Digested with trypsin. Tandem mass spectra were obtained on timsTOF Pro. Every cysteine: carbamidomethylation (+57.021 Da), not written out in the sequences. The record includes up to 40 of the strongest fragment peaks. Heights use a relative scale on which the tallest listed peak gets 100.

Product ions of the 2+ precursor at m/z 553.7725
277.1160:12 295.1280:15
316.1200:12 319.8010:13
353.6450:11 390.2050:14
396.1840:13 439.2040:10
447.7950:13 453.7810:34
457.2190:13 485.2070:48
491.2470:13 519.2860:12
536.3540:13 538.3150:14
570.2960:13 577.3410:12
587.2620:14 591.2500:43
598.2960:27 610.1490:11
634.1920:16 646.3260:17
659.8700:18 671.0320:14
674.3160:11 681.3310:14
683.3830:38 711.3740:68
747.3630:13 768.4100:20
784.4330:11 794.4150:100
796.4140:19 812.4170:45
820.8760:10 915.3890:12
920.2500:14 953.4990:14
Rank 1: HAFELLTFE
Posterior probability: 0.95
PTMs: none | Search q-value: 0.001 | Neutral mass: 1105.530 Da
Labelled peaks:
y2-H2O 277.1160
y2 295.1280
y3 396.1840
a4 457.2190
b4 485.2070
y4-H2O 491.2470
a5 570.2960
b5 598.2960
a6 683.3830
b6 711.3740
a7 784.4330
b7-H2O 794.4150
b7 812.4170